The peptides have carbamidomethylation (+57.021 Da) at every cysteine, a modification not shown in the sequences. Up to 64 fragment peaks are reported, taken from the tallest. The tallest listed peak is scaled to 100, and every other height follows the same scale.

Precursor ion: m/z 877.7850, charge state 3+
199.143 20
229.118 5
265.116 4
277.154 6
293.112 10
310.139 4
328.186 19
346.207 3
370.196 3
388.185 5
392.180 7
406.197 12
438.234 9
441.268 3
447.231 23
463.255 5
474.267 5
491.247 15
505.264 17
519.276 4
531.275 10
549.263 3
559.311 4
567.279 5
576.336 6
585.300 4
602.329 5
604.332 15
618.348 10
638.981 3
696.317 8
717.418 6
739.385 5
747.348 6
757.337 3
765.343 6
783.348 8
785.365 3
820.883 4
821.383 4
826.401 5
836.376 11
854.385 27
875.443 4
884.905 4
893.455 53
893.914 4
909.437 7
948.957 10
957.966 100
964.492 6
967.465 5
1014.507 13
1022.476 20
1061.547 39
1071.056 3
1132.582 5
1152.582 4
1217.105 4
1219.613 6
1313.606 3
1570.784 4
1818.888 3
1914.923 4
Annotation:
y3+ +AQK	346.207
y4+ +Q	474.267
y5+ +Q	602.329
y6+ +H	739.385
y6++	370.196
y8+ +PG	893.455
y8++	447.231
y9+ +A	964.492
y10+ +P	1061.547
y10++	531.275
y11+ +A	1132.582
y12+ +S	1219.613
y17++	909.437
y18+ +P	1914.923
y18++	957.966
y19++ +L	1014.507
y20++ +L	1071.056
y21++ +Y	1152.582
y22++ +E	1217.105
b2+ +VV	199.143
b3+ +E	328.186
b4+ +Y	491.247
b5+ +L	604.332
b6+ +L	717.418
b14+	1570.784
y5-NH3+	585.300
y18-H2O++	948.957
a4+	463.255
a5+	576.336
internal-VE	229.118
internal-EY-CO	265.116
internal-YL	277.154
internal-EY	293.112
internal-PPD	310.139
internal-EYL-H2O	388.185
internal-VEY	392.180
internal-EYL	406.197
internal-PPDK	438.234
internal-VEYL	505.264
internal-EYLL	519.276
internal-PPDKE	567.279
internal-PPDKEE	696.317
Call: VVEYLLPPDKEESAPAPGHQQAQK
Certainty: 99%
Modified residues: none
Cleavages seen: 15 of 23
Organism: Homo sapiens
Precursor neutral mass: 2630.333 Da

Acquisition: The sample derives from Homo sapiens. The sample: material: omental adipose tissue; method: label-free, Q Exactive. Enzymatic digestion was performed using trypsin. Fragmentation used: HCD.